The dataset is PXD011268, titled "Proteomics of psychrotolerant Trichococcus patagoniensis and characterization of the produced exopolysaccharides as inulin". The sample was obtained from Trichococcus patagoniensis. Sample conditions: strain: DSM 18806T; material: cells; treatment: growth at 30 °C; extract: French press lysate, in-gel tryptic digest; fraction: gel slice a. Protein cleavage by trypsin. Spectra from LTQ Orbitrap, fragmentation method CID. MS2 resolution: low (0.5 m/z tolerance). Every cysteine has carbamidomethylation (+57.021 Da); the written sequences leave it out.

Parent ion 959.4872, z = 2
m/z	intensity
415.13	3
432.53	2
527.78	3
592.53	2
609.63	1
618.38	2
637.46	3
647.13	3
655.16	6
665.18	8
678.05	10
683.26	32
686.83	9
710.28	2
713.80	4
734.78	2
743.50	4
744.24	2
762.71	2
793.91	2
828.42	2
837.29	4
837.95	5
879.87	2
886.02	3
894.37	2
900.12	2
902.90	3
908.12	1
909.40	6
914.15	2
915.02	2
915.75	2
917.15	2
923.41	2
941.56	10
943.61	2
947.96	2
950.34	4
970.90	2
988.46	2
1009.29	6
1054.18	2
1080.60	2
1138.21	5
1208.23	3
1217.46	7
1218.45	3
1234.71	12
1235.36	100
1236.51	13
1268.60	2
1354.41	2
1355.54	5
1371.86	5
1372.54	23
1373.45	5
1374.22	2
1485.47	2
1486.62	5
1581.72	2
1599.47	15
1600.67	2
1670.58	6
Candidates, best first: {"LMSTIHPEGNQFMIATK": "99%"}
Formula: C84H136N22O25S2
Precursor error: +5.7 ppm
Explained intensity: 72%
Bonds covered: 11 of 16
Organism: Trichococcus patagoniensis
Stretches of unproven order: T4-I5, G9-Q11, F12-M13, T16-K17
Labelled peaks: y6 at 710.28, y9 at 1009.29, y10 at 1138.21, y11 at 1235.36, y11²⁺ at 618.38, y12 at 1372.54, y12²⁺ at 686.83, y14²⁺ at 793.91, y15²⁺ at 837.29, y16²⁺ at 902.90, b6 at 683.26, b8 at 909.40, b11 at 1208.23, b13 at 1486.62, b14 at 1599.47, b15 at 1670.58, y11-H2O at 1217.46, b6-H2O at 665.18, a6 at 655.16, b12²⁺ or y12-H2O²⁺ at 678.05, precursor-H2O²⁺ at 950.34, y11 M+1 at 1236.51, y12 M+1 at 1373.45, b14 M+1 at 1600.67